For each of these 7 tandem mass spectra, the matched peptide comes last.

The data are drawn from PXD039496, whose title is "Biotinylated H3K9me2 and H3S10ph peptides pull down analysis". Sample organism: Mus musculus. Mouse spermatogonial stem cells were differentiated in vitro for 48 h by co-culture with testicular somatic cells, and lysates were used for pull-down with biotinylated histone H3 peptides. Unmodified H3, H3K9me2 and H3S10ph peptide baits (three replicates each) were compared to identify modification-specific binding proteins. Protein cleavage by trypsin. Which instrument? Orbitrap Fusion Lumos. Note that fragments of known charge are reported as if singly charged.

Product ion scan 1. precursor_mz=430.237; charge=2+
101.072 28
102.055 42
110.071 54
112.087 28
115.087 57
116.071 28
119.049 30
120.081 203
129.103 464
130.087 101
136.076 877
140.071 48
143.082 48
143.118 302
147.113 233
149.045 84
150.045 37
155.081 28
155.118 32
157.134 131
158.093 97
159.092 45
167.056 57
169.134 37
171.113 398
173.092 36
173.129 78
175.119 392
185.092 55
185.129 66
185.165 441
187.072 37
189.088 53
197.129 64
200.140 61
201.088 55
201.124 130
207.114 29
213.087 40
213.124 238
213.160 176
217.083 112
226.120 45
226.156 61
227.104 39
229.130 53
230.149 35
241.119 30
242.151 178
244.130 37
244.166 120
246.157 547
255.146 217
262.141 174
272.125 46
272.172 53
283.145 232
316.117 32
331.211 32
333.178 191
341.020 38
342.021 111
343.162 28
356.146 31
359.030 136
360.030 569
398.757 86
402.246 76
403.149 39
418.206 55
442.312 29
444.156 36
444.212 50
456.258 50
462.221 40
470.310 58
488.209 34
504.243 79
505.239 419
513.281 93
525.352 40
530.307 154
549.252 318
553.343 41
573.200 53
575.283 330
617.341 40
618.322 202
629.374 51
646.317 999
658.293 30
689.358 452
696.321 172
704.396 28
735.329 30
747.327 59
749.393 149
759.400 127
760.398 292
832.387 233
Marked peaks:
246.157: y2
689.358: y7
505.239: y5
171.113: b2
175.119: y1
143.118: a2
760.398: y8
618.322: y6
242.151: b3
158.093: y1-NH3
418.206: y4
229.130: y2-NH3
488.209: y5-NH3
112.087: Imm-R-NH3
Assignment: VAALSGDAR
Match probability: 99%
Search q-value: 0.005 | Order taken from the database: G6-D7

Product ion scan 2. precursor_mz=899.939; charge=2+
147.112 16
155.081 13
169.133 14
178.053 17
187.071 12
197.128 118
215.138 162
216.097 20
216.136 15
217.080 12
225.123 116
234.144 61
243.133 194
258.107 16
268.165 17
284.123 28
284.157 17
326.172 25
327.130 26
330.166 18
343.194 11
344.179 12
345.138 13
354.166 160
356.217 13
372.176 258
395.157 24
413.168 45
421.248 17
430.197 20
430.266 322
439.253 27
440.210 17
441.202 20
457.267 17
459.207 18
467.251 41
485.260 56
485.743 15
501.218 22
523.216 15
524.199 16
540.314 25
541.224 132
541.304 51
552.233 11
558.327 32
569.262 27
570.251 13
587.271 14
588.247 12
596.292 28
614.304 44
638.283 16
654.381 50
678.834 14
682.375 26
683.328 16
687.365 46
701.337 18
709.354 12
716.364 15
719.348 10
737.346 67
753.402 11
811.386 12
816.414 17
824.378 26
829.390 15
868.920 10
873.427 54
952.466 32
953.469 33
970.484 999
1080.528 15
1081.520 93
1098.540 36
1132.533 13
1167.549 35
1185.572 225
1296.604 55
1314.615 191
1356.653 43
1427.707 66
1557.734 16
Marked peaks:
970.484: y9
430.266: y4
372.176: b3
1185.572: y11
243.133: b2
1314.615: y12
215.138: a2
354.166: b3-H2O
541.224: int PGEEQ
197.128: int PV
225.123: b2-H2O
1081.520: y10-NH3
1427.707: y13
234.144: y2
485.260: b4
1296.604: y12-H2O
873.427: y8
687.365: y6
413.168: int PGEE
614.304: b5
467.251: b4-H2O
1098.540: y10
953.469: y9-H2O isotope
558.327: y5
952.466: y9-H2O
284.123: int PGE
596.292: b5-H2O
327.130: int ESQ-H2O
540.314: y5-H2O
216.097: int SQ
701.337: b6
330.166: int IES
459.207: int EIES
457.267: a4
816.414: y7
147.112: y1
683.328: b6-H2O
258.107: int EQ
485.743: y9^2+
216.136: y2-H2O
1080.528: y10-H2O
829.390: b7
169.133: int PV-CO
345.138: int ESQ
356.217: int LEI
155.081: int PG
187.071: int GE
344.179: a3
811.386: b7-H2O
217.080: int ES
Assignment: ELEIESQPGEEQPVSK
Match probability: 99%
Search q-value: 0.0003 | Order taken from the database: E1-L2, P13-V14

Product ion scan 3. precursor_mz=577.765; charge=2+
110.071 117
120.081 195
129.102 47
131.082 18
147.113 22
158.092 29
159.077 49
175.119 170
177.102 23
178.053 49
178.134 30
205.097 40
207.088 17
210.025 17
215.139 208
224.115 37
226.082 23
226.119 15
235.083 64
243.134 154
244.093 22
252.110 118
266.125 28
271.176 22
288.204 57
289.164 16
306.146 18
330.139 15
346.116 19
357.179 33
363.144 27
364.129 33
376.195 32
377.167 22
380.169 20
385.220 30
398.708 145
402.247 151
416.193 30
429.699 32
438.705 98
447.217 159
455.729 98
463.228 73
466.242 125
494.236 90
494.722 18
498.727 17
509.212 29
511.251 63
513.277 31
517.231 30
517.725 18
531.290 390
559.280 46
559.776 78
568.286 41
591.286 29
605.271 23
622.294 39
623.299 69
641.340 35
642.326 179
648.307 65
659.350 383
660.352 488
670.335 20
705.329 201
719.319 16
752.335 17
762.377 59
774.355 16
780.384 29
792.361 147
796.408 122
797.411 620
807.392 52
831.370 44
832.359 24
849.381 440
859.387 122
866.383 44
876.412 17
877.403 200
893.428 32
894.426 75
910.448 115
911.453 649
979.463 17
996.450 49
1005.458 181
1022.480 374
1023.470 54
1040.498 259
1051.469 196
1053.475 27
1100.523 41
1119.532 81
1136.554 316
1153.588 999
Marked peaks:
849.381: y10
705.329: y8
120.081: Imm-F
175.119: y1
792.361: y9
463.228: y5
648.307: y7
159.077: b2
996.450: y11
831.370: y10-H2O
376.195: y4
416.193: y10-H2O^2+
591.286: y6
158.092: y1-NH3
1053.475: y12
832.359: y10-NH3
131.082: a2
306.146: b3
498.727: y11^2+
289.164: y3
774.355: y9-H2O
Assignment: TGFGSGGQSSGGR
Match probability: 99%
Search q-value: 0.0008 | Order taken from the database: none

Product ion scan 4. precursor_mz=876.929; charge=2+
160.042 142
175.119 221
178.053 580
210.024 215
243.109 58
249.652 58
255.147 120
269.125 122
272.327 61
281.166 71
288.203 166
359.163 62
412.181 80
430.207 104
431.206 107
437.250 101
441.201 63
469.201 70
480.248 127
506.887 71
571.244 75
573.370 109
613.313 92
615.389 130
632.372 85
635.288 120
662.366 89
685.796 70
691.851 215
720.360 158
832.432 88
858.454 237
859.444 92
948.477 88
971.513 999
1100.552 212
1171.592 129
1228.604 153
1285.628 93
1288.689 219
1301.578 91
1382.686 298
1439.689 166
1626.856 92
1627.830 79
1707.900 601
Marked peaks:
971.513: y9
1382.686: y14
175.119: y1
691.851: y14^2+
1100.552: y10
288.203: y2
720.360: y15^2+
1228.604: y12
1171.592: y11
269.125: int GPGG
635.288: b10-H2O
573.370: y5
1285.628: y13
412.181: int PGGAE
243.109: b4
Assignment: GGGAAGPGGAEPGEDTALLR
Match probability: 99%
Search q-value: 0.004 | Order taken from the database: G1-A4, P12-D15, T16-L18

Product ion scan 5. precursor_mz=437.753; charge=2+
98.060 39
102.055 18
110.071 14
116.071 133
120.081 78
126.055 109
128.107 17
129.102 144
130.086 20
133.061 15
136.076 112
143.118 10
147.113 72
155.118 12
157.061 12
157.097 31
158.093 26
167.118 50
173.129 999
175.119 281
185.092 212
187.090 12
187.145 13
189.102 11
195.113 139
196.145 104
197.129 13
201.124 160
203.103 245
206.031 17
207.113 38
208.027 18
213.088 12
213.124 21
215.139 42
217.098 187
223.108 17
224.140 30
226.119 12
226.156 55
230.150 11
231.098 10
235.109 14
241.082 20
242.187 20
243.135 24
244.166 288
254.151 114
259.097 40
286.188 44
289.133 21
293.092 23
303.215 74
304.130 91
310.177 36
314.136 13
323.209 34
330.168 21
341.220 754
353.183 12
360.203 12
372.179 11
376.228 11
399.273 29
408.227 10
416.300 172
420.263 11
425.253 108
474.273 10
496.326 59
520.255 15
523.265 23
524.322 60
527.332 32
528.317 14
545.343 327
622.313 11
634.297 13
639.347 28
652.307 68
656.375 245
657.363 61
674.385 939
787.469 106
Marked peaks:
173.129: a2
674.385: y5
545.343: y4
175.119: y1
656.375: y5-H2O
416.300: y3
201.124: b2
303.215: y2
657.363: y5-NH3
286.188: y2-NH3
215.139: int EI-CO
527.332: y4-H2O
399.273: y3-NH3
158.093: y1-NH3
243.135: int EI
330.168: b3
242.187: int IK
102.055: Imm-E
528.317: y4-NH3
372.179: int EEI
Assignment: TVEEIKR
Match probability: 98%
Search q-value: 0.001 | Order taken from the database: T1-V2

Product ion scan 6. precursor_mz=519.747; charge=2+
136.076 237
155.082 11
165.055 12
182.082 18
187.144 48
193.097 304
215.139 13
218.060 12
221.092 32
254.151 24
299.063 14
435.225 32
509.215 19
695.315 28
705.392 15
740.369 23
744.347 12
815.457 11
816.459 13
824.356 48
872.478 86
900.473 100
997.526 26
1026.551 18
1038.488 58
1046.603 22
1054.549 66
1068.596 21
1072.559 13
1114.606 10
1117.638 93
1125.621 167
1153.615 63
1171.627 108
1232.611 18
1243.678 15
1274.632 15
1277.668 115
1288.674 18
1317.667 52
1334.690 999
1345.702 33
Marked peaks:
1038.488: parent
824.356: y7
187.144: a2
695.315: y6
509.215: y4
215.139: b2
Assignment: TLESVSSC(cam)R
Match probability: 90%
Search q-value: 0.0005 | Order taken from the database: T1-L2, S4-V5, S6-R9

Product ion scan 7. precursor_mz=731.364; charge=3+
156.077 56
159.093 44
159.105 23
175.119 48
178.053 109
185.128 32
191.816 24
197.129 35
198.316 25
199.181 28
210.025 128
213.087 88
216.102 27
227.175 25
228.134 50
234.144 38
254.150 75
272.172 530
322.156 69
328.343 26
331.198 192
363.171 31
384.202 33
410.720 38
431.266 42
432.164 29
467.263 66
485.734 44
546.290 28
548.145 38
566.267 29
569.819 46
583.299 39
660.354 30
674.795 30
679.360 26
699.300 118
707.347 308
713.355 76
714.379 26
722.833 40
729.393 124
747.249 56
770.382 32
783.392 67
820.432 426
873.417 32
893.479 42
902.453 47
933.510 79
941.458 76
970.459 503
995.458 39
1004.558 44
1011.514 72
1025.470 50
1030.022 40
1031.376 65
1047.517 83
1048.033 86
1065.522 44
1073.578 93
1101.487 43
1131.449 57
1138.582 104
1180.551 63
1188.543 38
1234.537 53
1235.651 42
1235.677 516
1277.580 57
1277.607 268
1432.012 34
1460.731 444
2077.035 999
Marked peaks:
272.172: y2
970.459: y9
820.432: b8
707.347: b7
1073.578: b11-H2O
933.510: b9
467.263: b9^2+
175.119: y1
1004.558: b10
485.734: y9^2+
1101.487: y10
1188.543: y11
410.720: b8^2+
873.417: y8
770.382: y15-NH3^2+
660.354: b13^2+
546.290: b11^2+
Assignment: VHAQEAAIIASMPGAQETDPR
Match probability: 90%
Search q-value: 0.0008 | Order taken from the database: V1-A7, G14-D19